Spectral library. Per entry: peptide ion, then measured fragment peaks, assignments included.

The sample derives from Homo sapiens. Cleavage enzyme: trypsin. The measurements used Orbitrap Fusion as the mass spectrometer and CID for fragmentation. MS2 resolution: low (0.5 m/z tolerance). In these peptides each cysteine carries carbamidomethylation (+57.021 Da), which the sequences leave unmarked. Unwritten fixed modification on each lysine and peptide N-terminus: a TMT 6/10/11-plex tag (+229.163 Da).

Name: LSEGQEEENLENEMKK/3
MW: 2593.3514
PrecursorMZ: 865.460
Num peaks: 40
344.25 21
429.32 16
457.36 32
554.44 29 y5++
559.35 18 b3+
570.31 31
683.40 31
732.36 28 y8++
733.44 20
744.31 19 b5+ or b11++
797.01 24 y9++
813.71 16
830.40 19
833.38 24
835.31 19
844.25 48
847.25 18
849.88 30
853.31 32
856.81 47 b13-H2O++
1002.22 16
1018.42 49 y13++
1027.40 16
1047.35 46
1069.11 16
1107.30 18
1109.94 35 b15++
1126.44 67 y15++
1131.28 16
1160.34 37
1183.02 32
1210.02 35
1211.18 35
1212.02 21
1218.73 91
1219.67 68
1220.56 100
1273.44 47
1386.67 16
1572.84 16
Reliability: high, 99%

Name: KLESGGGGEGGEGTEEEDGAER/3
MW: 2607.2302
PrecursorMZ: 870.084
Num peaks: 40
415.50 24 b3++
432.25 47 y4+
433.20 11 y4+ 13C
516.01 11 b6++
544.73 14
547.24 10 y5+
573.43 8
623.52 20
637.70 63 b9++
665.92 19 b10++
676.20 11 y6+
694.60 27 b11++
745.05 13
759.10 75 b12++
787.54 22 b13++
805.23 11 y7+
806.44 9
824.11 7
829.40 22 b3+
838.07 25
852.24 10
858.30 12
902.05 10
902.90 20 b15++
967.36 15 b16++
1031.21 14 b17++
1031.91 11
1079.67 10
1080.50 17
1088.95 100 b18++
1089.78 24
1092.04 28 y10+
1093.10 18 y10+ 13C
1117.62 10 b19++
1217.87 33 b21++
1226.45 41
1227.56 19
1273.40 7 b9+
1335.26 16 y13+
1336.34 16 y13+ 13C
Reliability: high, 99%

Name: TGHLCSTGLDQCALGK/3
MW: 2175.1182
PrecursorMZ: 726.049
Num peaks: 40
376.37 17 y1+
433.37 88 y2+
434.40 13 y2+ 13C
513.47 17 b8-H2O++
522.41 18 b8++
525.46 11 b3+
546.40 50 y3+
579.09 26 b9++
617.40 43 y4+
618.56 11 y4+ 13C
636.48 65 b10++
638.38 14 b4+
645.03 16
691.25 16
694.02 26
696.58 13
700.55 60 b11++
704.39 15
708.13 20
709.43 15
711.33 31
714.14 20
717.28 31
735.15 15
766.47 19
770.64 63
777.55 39 y5+
780.46 62 b12++
798.05 12
807.06 14 b13-H2O++
815.92 92 b13++
863.55 10 b14-H2O++
872.51 100 b14++
888.28 10
900.57 11
901.35 14 b15++
905.28 14
915.59 11
1020.20 16
1021.34 12
Reliability: high, 99%